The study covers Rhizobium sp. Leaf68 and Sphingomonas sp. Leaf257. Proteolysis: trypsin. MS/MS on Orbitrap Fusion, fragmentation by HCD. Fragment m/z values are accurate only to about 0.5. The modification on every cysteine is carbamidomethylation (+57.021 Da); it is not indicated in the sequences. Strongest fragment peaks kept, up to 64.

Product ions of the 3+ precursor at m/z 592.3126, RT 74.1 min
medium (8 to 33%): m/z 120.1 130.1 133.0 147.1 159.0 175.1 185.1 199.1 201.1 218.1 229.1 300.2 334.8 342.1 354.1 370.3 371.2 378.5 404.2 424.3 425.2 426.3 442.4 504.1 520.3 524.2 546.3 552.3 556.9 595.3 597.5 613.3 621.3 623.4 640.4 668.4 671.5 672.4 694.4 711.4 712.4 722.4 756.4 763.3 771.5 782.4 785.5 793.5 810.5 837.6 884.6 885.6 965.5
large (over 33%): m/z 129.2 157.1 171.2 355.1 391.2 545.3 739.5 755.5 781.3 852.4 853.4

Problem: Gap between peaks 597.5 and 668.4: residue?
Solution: The distance between the peaks is 70.9, which fits the residue mass of alanine (A), 71.0.

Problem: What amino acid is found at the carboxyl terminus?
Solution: Lysine, i.e. K.

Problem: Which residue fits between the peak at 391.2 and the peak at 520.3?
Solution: The difference is 129.1, which corresponds to glutamate (E), residue mass 129.0.

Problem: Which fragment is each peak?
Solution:
147.1  y1 +K
391.2  y3 +LM
520.3  y4 +E
621.3  y5 +T
781.3  y6 +C
852.4  y7 +A
965.5  y8 +I
199.1  b2 +VV
597.5  b7
668.4  b8 +A
370.3  b9++ +A
129.2  y1-H2O
171.2  a2
640.4  a8
739.5  y15++ or b9
782.4  y6 iso1
853.4  y7 iso1

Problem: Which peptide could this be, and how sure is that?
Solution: VVVNGAGAAAIACTELMK (0.99)

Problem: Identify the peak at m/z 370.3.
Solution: m/z 370.3 is identified as b9++, representing the first 9 residues (VVVNGAGAA), charge 2+.

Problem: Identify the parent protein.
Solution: NADP-dependent malic enzyme (N4G62_11870, A0ABU5LS02, Sphingomonas sanguinis), residues 195 to 212; it is shared, with other genes numbering 4.